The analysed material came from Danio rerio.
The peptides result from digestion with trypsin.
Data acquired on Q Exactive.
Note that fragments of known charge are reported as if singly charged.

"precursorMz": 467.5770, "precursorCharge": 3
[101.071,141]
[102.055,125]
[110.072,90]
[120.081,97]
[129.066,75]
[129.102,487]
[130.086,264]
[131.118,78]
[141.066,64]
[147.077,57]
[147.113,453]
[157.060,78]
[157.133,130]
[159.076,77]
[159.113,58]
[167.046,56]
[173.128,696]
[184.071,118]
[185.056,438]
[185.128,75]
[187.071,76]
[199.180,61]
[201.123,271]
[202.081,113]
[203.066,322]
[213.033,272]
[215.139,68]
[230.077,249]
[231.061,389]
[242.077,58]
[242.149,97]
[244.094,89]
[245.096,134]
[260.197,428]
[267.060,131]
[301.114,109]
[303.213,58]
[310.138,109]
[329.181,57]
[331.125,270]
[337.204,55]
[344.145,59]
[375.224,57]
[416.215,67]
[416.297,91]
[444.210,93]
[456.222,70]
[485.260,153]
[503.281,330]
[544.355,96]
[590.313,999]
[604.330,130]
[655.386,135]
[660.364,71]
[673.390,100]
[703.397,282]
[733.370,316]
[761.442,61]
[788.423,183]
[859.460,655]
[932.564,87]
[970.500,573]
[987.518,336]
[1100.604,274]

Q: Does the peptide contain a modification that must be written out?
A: No, none.

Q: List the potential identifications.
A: NDALQADEQLRK, almost certain, 99%

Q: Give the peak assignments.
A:
mz,ion
859.460,y7
970.500,y8-NH3
129.102,y1-H2O
147.113,y1
987.518,y8
1100.604,y9
130.086,y1-NH3
230.077,b2
788.423,y6
485.260,y8-H2O^2
101.071,Imm-Q
655.386,y5-H2O
102.055,Imm-E
202.081,a2
301.114,b3
544.355,y4
416.297,y3
303.213,y2
337.204,y5^2

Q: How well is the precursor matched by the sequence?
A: Calculated m/z 467.5758 implies an error of +2.6 ppm.

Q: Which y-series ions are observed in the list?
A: y1, y2, y3, y4, y5, y6, y7, y8 and y9.

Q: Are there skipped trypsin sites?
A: Total missed: 1 (after R11).